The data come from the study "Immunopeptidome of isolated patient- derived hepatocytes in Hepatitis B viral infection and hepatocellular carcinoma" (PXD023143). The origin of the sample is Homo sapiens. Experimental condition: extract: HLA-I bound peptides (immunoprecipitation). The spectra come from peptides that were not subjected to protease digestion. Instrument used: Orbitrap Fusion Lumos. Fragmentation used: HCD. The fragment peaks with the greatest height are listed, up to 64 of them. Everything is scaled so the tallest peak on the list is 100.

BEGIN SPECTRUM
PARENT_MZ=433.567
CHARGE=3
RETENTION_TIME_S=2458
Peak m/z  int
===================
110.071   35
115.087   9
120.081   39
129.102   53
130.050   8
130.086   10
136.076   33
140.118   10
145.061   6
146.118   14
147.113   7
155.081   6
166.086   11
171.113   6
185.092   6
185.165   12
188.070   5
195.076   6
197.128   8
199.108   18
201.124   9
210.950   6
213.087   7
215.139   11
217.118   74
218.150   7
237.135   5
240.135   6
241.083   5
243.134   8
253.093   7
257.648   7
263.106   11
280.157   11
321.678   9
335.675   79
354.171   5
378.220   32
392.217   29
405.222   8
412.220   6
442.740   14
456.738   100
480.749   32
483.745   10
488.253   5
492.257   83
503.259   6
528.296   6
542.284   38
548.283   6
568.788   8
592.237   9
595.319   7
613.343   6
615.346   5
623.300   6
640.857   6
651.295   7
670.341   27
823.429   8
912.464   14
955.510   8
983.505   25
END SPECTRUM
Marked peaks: [(217.118, "y2"), (405.222, "b3"), (542.284, "b4"), (670.341, "b5"), (335.675, "b5(2+)"), (392.217, "b6(2+)"), (912.464, "b7"), (456.738, "b7(2+)"), (983.505, "b8"), (492.257, "b8(2+)"), (199.108, "y2-H2O"), (483.745, "b8-NH3(2+)"), (955.510, "a8"), (171.113, "internal-AV"), (197.128, "internal-VP"), (215.139, "internal-IE-CO"), (243.134, "internal-IE"), (110.071, "imm H"), (120.081, "imm F")]
Best candidate: FRTHQIEAVPT - firm
Modified residues: none
Chemical formula: C58H91N17O17
Theoretical neutral mass: 1297.6779 Da
Share of listed intensity explained: 57%
Bonds covered: 7 of 10
Organism: Homo sapiens
Neutral mass: 1297.679 Da
Order not shown by the fragments: F1-T3, P10-T11